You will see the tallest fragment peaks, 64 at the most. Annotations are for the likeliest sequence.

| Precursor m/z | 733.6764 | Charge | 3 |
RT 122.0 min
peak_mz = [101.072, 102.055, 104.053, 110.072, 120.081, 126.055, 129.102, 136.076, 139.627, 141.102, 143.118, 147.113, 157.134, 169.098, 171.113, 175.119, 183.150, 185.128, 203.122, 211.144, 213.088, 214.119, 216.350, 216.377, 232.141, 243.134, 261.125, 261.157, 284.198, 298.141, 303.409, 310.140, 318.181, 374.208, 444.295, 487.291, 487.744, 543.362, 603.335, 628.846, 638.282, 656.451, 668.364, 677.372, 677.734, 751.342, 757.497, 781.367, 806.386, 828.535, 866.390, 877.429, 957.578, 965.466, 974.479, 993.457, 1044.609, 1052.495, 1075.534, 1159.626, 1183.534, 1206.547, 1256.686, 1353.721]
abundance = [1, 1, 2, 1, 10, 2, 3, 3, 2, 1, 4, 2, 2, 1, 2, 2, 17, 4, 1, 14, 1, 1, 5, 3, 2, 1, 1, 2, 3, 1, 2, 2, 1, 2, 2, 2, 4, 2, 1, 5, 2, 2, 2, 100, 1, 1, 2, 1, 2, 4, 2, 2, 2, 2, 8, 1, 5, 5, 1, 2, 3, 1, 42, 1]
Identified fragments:
  102.055 immonium E
  104.053 immonium M
  120.081 immonium F
  129.102 y1-H2O+
  143.118 a2+
  147.113 y1+
  171.113 b2+
  261.157 y2+
  318.181 b3+
  487.744 y9++
  806.386 y7+
  877.429 y8+
  974.479 y9+
  993.457 b10+
  1075.534 y10+
Candidates, best first:
  GLFSSDSGIEMTPAESTEVNK - 0.90
Modified residues: none | Elemental formula: C92H147N23O37S | Calculated monoisotopic mass: 2198.0049 Da | Mass error: +1.1 ppm | Share of listed intensity explained: 15% | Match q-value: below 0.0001 | Neutral mass: 2198.007 Da | Order taken from the database: G1-L2, S4-E10, E15-V19
Probable second peptide in the scan: IPPDSEATLVLVGR [z=2] - y1+ 175.119, b2+ 211.144, y2+ 232.141, y4+ 444.295, y5+ 543.362, y6+ 656.451, y7+ 757.497, y8+ 828.535, y9+ 957.578, y10+ 1044.609, y11+ 1159.626, y12+ 1256.686

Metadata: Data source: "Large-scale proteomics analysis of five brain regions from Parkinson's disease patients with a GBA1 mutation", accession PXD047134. Organism: Homo sapiens. Conditions of this sample: material: brain tissue; clinical group: idiopathic Parkinson's disease. Protein digestion was performed with trypsin. Run on Q Exactive HF, fragmented with HCD.